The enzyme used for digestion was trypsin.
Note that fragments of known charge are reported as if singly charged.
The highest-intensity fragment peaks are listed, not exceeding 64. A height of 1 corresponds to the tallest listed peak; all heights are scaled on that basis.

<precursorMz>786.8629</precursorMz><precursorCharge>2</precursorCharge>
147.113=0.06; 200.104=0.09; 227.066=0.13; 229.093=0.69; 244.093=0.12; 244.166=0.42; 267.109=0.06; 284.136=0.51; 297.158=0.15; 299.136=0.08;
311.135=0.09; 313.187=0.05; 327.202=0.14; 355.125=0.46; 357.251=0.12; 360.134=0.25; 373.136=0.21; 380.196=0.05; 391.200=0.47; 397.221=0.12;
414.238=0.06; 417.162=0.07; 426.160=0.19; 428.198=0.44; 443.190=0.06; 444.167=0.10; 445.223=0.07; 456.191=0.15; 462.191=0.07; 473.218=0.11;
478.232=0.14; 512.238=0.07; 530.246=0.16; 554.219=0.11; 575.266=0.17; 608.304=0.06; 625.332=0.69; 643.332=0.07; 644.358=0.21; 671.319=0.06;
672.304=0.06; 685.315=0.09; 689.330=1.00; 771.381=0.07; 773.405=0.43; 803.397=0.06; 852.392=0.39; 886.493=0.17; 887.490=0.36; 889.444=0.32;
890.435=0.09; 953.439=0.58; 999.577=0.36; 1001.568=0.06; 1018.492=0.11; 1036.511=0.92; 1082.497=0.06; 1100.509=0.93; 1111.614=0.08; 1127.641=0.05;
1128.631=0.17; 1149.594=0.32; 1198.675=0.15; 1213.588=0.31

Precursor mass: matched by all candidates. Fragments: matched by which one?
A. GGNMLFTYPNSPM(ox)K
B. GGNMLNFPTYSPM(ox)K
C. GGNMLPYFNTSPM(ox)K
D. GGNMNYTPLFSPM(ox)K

A, sequence GGNMLFTYPNSPM(ox)K.

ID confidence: near certain
Peak annotations: 689.330 y6, 1100.509 y9, 1036.511 y9-CH4SO, 229.093 b3, 625.332 y6-CH4SO, 953.439 y8, 391.200 y3, 852.392 y7, 889.444 y8-CH4SO, 1149.594 y10-CH4SO, 1213.588 y10, 360.134 b4, 456.191 b5-NH3, 327.202 y3-CH4SO, 478.232 y4, 473.218 b5, 299.136 internal PNS, 445.223 a5, 414.238 y4-CH4SO, 672.304 y6-NH3, 1082.497 y9-H2O, 147.113 y1, 671.319 y6-H2O